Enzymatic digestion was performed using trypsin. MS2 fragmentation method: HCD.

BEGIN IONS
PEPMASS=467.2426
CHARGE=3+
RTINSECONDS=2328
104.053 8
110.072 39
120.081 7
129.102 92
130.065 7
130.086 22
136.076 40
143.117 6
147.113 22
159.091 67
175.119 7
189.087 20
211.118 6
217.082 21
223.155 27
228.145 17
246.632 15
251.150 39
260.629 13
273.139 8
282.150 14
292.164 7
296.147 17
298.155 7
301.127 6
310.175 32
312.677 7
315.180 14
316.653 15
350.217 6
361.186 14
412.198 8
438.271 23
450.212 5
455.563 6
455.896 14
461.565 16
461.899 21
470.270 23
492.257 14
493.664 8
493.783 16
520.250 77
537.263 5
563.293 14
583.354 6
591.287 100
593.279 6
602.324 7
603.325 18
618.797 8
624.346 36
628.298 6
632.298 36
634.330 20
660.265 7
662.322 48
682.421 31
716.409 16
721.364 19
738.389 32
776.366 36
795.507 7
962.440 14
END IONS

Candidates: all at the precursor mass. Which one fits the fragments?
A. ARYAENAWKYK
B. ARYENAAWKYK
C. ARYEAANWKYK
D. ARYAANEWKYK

Option C. Matches (b and y ions) = 10 for A, 10 for B, 14 for C and 8 for D.

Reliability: 99%
Peak assignments:
ion	m/z
y1-H2O+	129.102
y1-NH3+	130.086
immonium Y	136.076
y1+	147.113
immonium W	159.091
b2-NH3+	211.118
b2+	228.145
b4++	260.629
y2-H2O+	292.164
b5++	296.147
int(NW)	301.127
y2+	310.175
y4++	312.677
int(WK)	315.180
y5-NH3++	361.186
y3+	438.271
parent-NH3+++	461.565
parent-NH3+++ isotope	461.899
a4+	492.257
b4+	520.250
b9-NH3++	537.263
a5+	563.293
b5+	591.287
b10-NH3++	618.797
y4+	624.346
a6+	634.330
b6+	662.322
y5-NH3+	721.364
y5+	738.389
b7+	776.366
b8+	962.440